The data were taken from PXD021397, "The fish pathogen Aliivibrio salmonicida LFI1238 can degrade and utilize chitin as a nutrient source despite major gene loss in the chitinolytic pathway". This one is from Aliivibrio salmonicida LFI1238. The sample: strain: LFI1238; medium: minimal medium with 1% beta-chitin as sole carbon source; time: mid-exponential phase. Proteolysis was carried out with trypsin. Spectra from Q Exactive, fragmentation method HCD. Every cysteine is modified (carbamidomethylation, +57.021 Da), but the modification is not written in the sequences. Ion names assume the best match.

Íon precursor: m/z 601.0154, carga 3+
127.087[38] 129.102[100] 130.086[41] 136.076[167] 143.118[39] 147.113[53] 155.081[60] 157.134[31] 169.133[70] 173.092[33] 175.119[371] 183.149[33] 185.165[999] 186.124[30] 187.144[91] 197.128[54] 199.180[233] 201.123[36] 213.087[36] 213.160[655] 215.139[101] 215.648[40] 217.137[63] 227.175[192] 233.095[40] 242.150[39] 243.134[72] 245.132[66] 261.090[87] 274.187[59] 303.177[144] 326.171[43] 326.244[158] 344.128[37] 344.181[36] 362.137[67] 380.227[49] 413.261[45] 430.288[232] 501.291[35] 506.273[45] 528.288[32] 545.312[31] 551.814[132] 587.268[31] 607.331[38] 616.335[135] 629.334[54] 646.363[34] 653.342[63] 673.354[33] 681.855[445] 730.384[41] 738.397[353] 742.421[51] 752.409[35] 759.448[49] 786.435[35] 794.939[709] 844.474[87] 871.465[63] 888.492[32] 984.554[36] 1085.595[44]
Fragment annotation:
175.119 y1+
430.288 y3+
215.648 y3++
545.312 y4+
646.363 y5+
759.448 y6+
380.227 y6++
888.492 y7+
501.291 y8++
551.814 y9++
616.335 y10++
681.855 y11++
738.397 y12++
794.939 y13++
844.474 y14++
213.160 b2+
326.244 b3+
413.261 y3-NH3+
528.288 y4-NH3+
629.334 y5-NH3+
742.421 y6-NH3+
871.465 y7-NH3+
984.554 y8-NH3+
1085.595 y9-NH3+
607.331 y10-H2O++
185.165 a2+
187.144 TL-CO internal
197.128 TL-H2O internal
199.180 LL-CO internal
215.139 TL internal
217.137 LM-CO internal
227.175 LL internal
233.095 ME-CO internal
243.134 LE internal
245.132 LM internal
261.090 ME internal
326.171 ETL-H2O internal
344.128 MET-H2O internal
344.181 ETL internal
362.137 MET internal
Putative peptide: LVLLMETLELTDVRR
ID confidence: secure, 99%
Monoisotopic mass: 1800.0179 Da; Taxon: Aliivibrio salmonicida